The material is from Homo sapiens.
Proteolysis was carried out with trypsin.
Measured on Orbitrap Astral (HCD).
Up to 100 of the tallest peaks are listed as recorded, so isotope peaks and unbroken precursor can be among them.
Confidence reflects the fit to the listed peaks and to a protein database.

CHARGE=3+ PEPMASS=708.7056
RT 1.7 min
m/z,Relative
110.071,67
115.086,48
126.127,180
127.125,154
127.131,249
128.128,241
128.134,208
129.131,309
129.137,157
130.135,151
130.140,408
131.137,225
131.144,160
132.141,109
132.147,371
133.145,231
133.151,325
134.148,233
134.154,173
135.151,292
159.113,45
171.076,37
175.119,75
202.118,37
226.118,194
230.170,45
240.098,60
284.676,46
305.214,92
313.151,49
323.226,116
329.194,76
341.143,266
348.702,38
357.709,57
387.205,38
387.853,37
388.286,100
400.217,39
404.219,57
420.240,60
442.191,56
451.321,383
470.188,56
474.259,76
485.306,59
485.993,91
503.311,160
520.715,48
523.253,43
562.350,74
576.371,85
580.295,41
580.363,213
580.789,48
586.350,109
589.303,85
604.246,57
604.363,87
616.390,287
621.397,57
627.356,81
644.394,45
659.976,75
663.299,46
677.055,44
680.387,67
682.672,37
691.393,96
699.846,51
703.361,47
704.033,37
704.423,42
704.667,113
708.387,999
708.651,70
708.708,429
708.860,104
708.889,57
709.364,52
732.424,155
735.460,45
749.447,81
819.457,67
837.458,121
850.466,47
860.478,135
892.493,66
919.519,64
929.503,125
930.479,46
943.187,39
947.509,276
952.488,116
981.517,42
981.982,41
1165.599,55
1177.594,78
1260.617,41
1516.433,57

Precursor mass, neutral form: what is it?
Multiplying (m/z − 1.00728) by 3 gives a neutral mass of 2123.095 Da.

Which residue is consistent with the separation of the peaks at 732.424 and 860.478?
Gap 128.054: glutamine (Q), residue mass 128.059.

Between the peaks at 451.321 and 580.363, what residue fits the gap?
The spacing comes out at 129.042. That corresponds to glutamate (E), residue mass 129.043.

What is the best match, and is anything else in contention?
[TMTpro]-PTTQQSPQDEQEK[TMTpro] 0.99

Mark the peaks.
708.708 = precursor^3+, 130.140 = tag reporter, 451.321 = y1, 132.147 = tag reporter, 133.151 = tag reporter, 129.131 = tag reporter, 135.151 = tag reporter, 947.509 = b6, 341.143 = internal PQD, 127.131 = tag reporter, 128.128 = tag reporter, 134.148 = tag reporter, 133.145 = tag reporter, 131.137 = tag reporter, 580.363 = y2, 128.134 = tag reporter, 126.127 = tag reporter, 134.154 = tag reporter, 503.311 = b2, 131.144 = tag reporter, 129.137 = tag reporter, 732.424 = b4, 127.125 = tag reporter, 130.135 = tag reporter, 860.478 = b5, 929.503 = b6-18, 837.458 = y4, 952.488 = y5, 132.141 = tag reporter, 586.350 = b3-18, 691.393 = y3-17, 305.214 = tag ion, 604.363 = b3, 589.303 = y7^2+, 576.371 = a3, 1177.594 = y7, 562.350 = y2-18, 819.457 = y4-18, 919.519 = a6, 485.306 = b2-18, 470.188 = internal PQDE, 313.151 = internal QSP, 580.789 = y7-17^2+, 930.479 = b6-17, 704.423 = a4, 580.295 = y7-18^2+

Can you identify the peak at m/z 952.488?
The peak at m/z 952.488 is the ion y5, which here means the last 5 residues (DEQEK), charge 1+.

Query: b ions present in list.
b2, b3, b4, b5 and b6.

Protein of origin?
Vacuolar protein sorting-associated protein 35 (VPS35, Q96QK1), residues 2 to 14.

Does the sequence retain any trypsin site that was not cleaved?
No missed sites.